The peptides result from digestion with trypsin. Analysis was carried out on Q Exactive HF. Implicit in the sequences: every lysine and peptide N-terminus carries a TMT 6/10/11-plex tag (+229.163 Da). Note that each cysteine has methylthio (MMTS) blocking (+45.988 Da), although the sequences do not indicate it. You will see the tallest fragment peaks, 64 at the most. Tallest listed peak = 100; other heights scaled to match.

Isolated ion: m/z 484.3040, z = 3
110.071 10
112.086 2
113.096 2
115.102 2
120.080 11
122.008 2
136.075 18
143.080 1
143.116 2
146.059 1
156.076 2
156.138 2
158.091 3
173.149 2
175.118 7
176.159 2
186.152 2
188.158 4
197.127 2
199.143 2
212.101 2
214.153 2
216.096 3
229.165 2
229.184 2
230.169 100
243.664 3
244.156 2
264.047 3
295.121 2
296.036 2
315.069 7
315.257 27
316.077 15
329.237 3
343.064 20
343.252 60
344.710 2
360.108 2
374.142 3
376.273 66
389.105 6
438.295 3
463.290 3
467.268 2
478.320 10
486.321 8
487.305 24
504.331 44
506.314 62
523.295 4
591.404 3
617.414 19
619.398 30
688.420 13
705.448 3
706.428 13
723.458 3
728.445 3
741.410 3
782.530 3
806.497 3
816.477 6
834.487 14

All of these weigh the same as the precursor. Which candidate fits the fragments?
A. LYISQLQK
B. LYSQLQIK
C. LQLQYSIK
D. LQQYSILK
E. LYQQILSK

A
Matched b and y ions stand at 8 for A, 5 for B, 2 for C, 2 for D and 3 for E.

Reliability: confident, 99%
Peak identities: 376.273: y1, 504.331: y2, 617.414: y3, 343.252: b1, 506.314: b2, 619.398: b3, 706.428: b4, 834.487: b5, 486.321: y2-H2O, 487.305: y2-NH3, 244.156: y2-NH3 2+, 728.445: y4-NH3, 688.420: b4-H2O, 816.477: b5-H2O, 315.257: a1, 478.320: a2, 591.404: a3, 806.497: a5, 216.096: internal SQ, 136.075: Y immonium, 230.169: tag ion